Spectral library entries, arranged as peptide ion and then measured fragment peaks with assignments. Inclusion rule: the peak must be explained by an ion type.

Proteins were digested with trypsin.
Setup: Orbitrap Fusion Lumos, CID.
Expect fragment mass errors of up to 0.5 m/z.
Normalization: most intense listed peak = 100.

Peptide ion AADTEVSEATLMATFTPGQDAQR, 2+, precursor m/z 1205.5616
    mz 617.2 intensity 5 <y(5)>
    mz 771.2 intensity 100 <y(7)>
    mz 772.4 intensity 8 <y(7) isotope>
    mz 872.1 intensity 74 <y(8)>
    mz 1019.4 intensity 26 <y(9)>
    mz 1070.2 intensity 14 <b(11)-H2O>
    mz 1088.2 intensity 7 <b(11)>
    mz 1102.4 intensity 7 <y(10)-H2O>
    mz 1120.4 intensity 48 <y(10)>
    mz 1191.3 intensity 12 <y(11)>
    mz 1219.3 intensity 7 <b(12)>
    mz 1272.3 intensity 10 <b(13)-H2O>
    mz 1290.4 intensity 11 <b(13)>
    mz 1304.3 intensity 9 <y(12)-H2O>
    mz 1322.5 intensity 36 <y(12)>
    mz 1391.6 intensity 9 <b(14)>
    mz 1435.6 intensity 7 <y(13)>
    mz 1520.5 intensity 32 <b(15)-H2O>
    mz 1536.7 intensity 6 <y(14)>
    mz 1538.6 intensity 13 <b(15)>
    mz 1621.6 intensity 26 <b(16)-H2O>
    mz 1639.5 intensity 52 <b(16)>
    mz 1640.5 intensity 7 <b(16) isotope>
    mz 1823.8 intensity 6 <y(17)>
    mz 1921.6 intensity 6 <b(19)>
Est. probability: 0.99

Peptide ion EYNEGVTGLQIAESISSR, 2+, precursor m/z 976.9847
    mz 349.0 intensity 21 <y(3)>
    mz 549.1 intensity 27 <y(5)>
    mz 674.1 intensity 12 <b(6)-H2O>
    mz 675.0 intensity 20 <b(6)-NH3>
    mz 678.2 intensity 30 <y(6)>
    mz 749.1 intensity 53 <y(7)>
    mz 775.0 intensity 22 <b(7)-H2O>
    mz 862.2 intensity 49 <y(8)>
    mz 990.5 intensity 66 <y(9)>
    mz 1074.4 intensity 13 <b(10)-NH3>
    mz 1091.5 intensity 14 <b(10)>
    mz 1160.5 intensity 63 <y(11)>
    mz 1186.4 intensity 18 <b(11)-H2O>
    mz 1187.6 intensity 13 <b(11)-H2O isotope>
    mz 1204.5 intensity 19 <b(11)>
    mz 1261.6 intensity 100 <y(12)>
    mz 1404.7 intensity 16 <b(13)>
    mz 1417.7 intensity 20 <y(14)>
Est. probability: 0.99